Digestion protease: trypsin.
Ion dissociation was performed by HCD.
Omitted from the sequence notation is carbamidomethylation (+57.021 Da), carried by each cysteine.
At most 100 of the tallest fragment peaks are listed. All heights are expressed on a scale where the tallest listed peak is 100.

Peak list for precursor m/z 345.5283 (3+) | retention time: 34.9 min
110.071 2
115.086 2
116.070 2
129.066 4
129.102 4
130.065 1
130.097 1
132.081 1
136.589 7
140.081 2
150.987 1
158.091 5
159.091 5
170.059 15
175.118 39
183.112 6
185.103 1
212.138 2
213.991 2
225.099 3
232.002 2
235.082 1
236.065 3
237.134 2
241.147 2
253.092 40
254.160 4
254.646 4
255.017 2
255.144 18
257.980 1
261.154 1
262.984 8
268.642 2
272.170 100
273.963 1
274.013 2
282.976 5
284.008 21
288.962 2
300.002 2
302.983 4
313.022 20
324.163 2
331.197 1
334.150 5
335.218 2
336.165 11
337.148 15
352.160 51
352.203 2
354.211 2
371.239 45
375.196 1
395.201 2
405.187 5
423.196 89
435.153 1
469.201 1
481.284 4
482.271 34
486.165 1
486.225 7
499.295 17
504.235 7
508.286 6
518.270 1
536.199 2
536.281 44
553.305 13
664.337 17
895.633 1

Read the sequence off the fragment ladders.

The uncharged mass of the precursor at m/z 345.5283 (3+) is 1033.563 Da.

y series, read from the C-terminus, beginning at water plus a proton (19.018):
y1 175.118: +156.100 = R
y2 272.170: +97.052 = P
y3 371.239: +99.069 = V
y4 499.295: +128.056 = Q
Interval from the last y ion to the full peptide (MH+): 535.28 = an unresolved gap

Stepping through the b ions from the N-terminus, beginning from a proton (1.007):
b2 253.092: +252.085 = a mass that would fit D + H
b3 352.160: +99.068 = V
b4 423.196: +71.036 = A
b5 536.281: +113.085 = L/I
b6 664.337: +128.056 = Q
The gap from the last b ion to the whole peptide (MH+, less water) is 352.22, which corresponds to an unresolved gap

So far the sequence reads [252.085]VALQVPR, with masses in place of the unread parts. L is written for L/I.

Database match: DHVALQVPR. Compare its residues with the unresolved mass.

DH accounts for the 252.085 gap (calc. 252.086).
The whole peptide comes to 1033.567 Da, against 1033.563 measured.

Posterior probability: 99%
Assigned peaks:
- 175.118: y1
- 272.170: y2
- 136.589: y2(2+)
- 371.239: y3
- 499.295: y4
- 253.092: b2
- 352.160: b3
- 423.196: b4
- 536.281: b5
- 268.642: b5(2+)
- 664.337: b6
- 158.091: y1-NH3
- 254.160: y2-H2O
- 255.144: y2-NH3
- 354.211: y3-NH3
- 481.284: y4-H2O
- 482.271: y4-NH3
- 235.082: b2-H2O
- 334.150: b3-H2O
- 405.187: b4-H2O
- 518.270: b5-H2O
- 225.099: a2
- 324.163: a3
- 395.201: a4
- 508.286: a5
- 237.134: internal-HV
- 110.071: immonium H